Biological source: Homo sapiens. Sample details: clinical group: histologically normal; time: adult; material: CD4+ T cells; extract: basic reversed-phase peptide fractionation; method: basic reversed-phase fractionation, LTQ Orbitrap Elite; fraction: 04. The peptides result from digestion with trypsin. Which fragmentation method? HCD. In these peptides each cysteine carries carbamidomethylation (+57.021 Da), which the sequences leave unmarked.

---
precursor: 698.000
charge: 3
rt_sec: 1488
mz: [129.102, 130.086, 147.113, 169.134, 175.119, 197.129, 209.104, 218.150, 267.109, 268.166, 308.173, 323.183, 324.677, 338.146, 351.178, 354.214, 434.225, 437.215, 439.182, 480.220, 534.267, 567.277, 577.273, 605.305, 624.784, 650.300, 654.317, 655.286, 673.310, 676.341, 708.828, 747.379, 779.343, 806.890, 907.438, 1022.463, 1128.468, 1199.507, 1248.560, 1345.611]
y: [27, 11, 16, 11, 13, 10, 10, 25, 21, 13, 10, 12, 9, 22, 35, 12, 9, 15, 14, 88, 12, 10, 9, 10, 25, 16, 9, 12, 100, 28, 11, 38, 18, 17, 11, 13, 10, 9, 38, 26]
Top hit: (carb)-VAHEPVAPPEDKESESEAK
Confidence in the match: 99%
Chemical formula: C88H138N24O35 | Monoisotopic mass: 2090.9756 Da | Protein's organism: Homo sapiens | Measured neutral mass: 2090.978 Da | Stretches of unproven order: V1-H3, P9-E10, S14-E15, S16-E17
Fragment matches:
129.102	y1-H2O+
130.086	y1-NH3+
147.113	y1+
169.134	PV-CO internal
197.129	PV internal
209.104	y4-NH3++
218.150	y2+
267.109	HE internal
268.166	PVA internal
323.183	a3+
338.146	AHE internal
351.178	b3+
434.225	y4+
439.182	PPED internal
480.220	b4+
567.277	PPEDK internal
577.273	b5+
624.784	y11++
650.300	y6+
673.310	y12++
676.341	b6+
708.828	y13++
747.379	b7+
779.343	y7+
806.890	y15++
907.438	y8+
1022.463	y9+
1248.560	y11+
1345.611	y12+